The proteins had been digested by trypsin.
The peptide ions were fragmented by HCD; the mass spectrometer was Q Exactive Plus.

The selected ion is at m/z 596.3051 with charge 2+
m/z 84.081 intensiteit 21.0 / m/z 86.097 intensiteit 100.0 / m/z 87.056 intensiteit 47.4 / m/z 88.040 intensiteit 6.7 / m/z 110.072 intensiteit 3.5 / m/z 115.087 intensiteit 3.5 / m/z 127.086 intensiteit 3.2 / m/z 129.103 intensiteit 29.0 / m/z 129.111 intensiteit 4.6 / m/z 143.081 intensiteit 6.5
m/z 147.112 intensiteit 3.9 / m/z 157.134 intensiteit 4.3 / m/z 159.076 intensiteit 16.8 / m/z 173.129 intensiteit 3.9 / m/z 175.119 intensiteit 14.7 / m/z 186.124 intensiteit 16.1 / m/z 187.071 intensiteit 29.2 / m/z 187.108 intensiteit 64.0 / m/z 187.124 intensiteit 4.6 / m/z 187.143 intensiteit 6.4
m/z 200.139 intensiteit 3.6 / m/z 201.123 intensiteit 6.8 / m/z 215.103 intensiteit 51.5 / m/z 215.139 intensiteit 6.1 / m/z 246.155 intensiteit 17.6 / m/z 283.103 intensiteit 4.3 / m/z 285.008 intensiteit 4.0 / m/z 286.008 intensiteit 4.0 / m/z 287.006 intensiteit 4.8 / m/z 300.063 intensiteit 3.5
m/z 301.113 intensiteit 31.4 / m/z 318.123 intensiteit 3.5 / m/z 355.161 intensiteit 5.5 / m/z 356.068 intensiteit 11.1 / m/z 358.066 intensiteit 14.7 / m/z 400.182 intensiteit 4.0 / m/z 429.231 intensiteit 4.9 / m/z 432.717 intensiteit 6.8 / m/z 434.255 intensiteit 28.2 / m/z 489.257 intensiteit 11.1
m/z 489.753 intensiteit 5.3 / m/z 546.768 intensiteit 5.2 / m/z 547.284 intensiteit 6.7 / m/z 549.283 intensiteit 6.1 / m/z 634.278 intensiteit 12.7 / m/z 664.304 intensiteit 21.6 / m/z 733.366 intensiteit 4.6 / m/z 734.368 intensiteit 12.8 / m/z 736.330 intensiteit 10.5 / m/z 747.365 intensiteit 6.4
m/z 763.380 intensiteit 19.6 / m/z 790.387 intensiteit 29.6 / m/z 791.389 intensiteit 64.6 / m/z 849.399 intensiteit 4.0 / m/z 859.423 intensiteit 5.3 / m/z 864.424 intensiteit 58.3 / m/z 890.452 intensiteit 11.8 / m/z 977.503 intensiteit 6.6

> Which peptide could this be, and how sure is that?
DVITVDDMRK 0.99

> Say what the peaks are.
imm K-NH3 84.081
imm L/I 86.097
a1 88.040
y1-H2O 129.103
y1 147.112
internal-TV-CO 173.129
a2 187.108
internal-IT-CO 187.143
internal-TV 201.123
b2 215.103
internal-IT 215.139
b4 429.231
y7^2 432.717
y3 434.255
y8^2 489.257
y4 549.283
y5 664.304
y6 763.380
y7 864.424
y8 977.503
Likely interfering peptide: DANVGGEVLC[Carbamidomethyl]R, 2+, precursor 595.29. Ions: y1 175.119, b2 187.071, b3 301.113, b4 400.182, y6 733.366, y7 790.387